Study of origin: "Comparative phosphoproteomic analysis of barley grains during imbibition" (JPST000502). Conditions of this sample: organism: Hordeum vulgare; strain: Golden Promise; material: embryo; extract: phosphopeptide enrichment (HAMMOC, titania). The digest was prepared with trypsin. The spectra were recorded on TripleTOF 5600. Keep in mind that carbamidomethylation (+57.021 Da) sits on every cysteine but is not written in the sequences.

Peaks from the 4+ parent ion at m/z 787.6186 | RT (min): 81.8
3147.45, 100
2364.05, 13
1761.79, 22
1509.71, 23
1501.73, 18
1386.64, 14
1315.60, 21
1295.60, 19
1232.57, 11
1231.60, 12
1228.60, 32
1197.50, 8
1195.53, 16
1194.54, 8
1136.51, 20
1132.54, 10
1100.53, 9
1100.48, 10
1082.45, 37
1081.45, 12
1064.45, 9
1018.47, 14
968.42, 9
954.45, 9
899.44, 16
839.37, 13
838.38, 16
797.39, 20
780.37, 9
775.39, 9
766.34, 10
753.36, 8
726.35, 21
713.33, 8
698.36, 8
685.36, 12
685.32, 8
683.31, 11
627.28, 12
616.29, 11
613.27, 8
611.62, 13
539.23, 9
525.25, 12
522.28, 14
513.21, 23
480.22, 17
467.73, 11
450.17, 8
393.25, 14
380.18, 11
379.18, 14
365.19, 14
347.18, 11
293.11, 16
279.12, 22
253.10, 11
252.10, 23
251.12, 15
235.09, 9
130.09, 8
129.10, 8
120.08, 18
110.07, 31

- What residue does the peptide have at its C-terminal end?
  K = lysine.

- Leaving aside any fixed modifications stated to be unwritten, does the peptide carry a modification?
  No, nothing to report.

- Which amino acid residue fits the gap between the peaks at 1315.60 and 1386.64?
  Gap: 71.04 | Match: alanine (A) | Residue mass: 71.04

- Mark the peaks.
  y3 +FVK (393.25), y5 +YE (685.36), y7 +DV (899.44), y9 +SN (1100.53), y11 +GA (1228.60), y12 +S (1315.60), y13 +A (1386.64), b3 +HNI (365.19), b4 +D (480.22), b6 +FV (726.35), b7 +A (797.39), b8++ +H (467.73), b9++ +D (525.25), b10 +S (1136.51), b13 +LPY (1509.71), b15 +HD (1761.79), b16+++ +A (611.62), b19+++ +SGA (683.31), b22 +SND (2364.05), y1-H2O (129.10), y1-NH3 (130.09), y13-NH3++ (685.32), b3-H2O (347.18), b7-NH3 (780.37), b11-H2O (1231.60), b11-NH3 (1232.57), b11-H2O++ (616.29), a6 (698.36), precursor (3147.45), internal HD (253.10), imm(H) (110.07), imm(F) (120.08)

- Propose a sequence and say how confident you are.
  HNIDFVAHDSLPYHDASGASNDVYEFVK
Est. probability: 99%

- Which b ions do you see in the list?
  b3, b4, b6, b7, b8, b9, b10, b13, b15, b16, b19 and b22.